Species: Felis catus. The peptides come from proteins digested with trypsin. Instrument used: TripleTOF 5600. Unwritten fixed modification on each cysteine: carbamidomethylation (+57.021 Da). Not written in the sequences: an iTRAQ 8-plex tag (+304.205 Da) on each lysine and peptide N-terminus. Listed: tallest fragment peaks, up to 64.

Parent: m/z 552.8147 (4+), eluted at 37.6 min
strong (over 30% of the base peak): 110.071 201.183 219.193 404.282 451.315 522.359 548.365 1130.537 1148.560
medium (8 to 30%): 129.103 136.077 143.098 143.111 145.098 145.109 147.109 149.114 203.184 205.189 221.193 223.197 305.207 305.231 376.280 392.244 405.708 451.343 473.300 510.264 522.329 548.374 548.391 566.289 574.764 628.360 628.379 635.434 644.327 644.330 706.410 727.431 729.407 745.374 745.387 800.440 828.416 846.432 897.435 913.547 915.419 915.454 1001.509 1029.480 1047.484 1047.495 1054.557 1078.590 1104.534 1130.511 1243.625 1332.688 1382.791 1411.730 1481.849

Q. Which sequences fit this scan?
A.
1. SHDTTSNTLAQLLAK	confident, 99%

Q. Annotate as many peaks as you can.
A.
451.315: y1
1130.537: b8-H2O
522.359: y2
1148.560: b8
110.071: imm H
1047.495: b7
846.432: b5
635.434: y3
915.454: b6-H2O
644.330: b3
392.244: b1
828.416: b5-H2O
1332.688: b10
745.374: b4
1243.625: b9-H2O
1029.480: b7-H2O